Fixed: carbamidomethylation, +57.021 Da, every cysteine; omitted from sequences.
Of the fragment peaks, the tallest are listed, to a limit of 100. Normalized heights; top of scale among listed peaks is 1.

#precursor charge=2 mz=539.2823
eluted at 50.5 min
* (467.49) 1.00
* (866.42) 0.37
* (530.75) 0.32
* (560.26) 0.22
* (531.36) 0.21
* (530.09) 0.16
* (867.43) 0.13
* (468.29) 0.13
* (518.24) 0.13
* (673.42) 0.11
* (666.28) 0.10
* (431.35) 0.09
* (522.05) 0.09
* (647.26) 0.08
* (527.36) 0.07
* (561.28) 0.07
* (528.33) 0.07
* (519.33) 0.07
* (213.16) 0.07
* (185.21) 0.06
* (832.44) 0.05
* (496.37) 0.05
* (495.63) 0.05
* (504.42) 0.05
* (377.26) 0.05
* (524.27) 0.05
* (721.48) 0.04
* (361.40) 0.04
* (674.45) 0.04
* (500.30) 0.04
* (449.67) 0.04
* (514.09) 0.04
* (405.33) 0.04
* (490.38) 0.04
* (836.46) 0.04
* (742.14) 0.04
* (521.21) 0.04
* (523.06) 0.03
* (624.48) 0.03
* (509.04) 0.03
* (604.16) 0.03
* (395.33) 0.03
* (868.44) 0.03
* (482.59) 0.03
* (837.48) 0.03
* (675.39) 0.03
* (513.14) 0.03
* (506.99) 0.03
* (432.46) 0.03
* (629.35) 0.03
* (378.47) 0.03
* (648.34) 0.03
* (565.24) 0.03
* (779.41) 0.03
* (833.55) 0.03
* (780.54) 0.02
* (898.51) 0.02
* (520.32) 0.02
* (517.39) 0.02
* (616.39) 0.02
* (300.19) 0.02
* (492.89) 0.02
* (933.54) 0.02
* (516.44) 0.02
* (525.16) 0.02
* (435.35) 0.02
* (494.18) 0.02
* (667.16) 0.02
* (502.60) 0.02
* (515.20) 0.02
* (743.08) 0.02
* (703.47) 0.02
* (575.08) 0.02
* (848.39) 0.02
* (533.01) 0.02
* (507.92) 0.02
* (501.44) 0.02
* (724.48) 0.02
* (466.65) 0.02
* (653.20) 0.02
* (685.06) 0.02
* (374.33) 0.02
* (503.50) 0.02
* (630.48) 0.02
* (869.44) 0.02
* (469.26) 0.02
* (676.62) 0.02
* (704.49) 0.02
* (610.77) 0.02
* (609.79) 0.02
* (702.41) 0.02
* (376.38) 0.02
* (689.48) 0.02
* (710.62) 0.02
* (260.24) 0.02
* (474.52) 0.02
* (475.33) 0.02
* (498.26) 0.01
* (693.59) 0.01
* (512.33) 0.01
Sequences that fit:
1. SGPYLEGNLK (prob. 0.99)
Calculated monoisotopic mass: 1076.5502 Da; Precursor error: -0.2 ppm; Bonds covered: 5 of 9; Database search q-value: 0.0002; Order taken from the database: S1-G2, G7-K10
Annotation:
mz,ion
431.35,y4
560.26,y5
673.42,y6
836.46,y7
933.54,y8
467.49,y8 2+
518.24,b5
647.26,b6
500.30,b5-H2O
629.35,b6-H2O
377.26,a4
530.75,p-H2O 2+
432.46,y4 isotope
501.44,b5-H2O isotope
561.28,y5 isotope
648.34,b6 isotope
674.45,y6 isotope

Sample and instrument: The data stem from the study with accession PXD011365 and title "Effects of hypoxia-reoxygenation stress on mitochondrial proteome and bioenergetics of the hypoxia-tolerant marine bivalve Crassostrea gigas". Origin (species): Magallana gigas. The sample: material: gill mitochondria; extract: phosphoprotein-enriched mitochondrial proteins. Digestion was done with trypsin. The data were collected using CID fragmentation. Fragment m/z values are accurate only to about 0.5.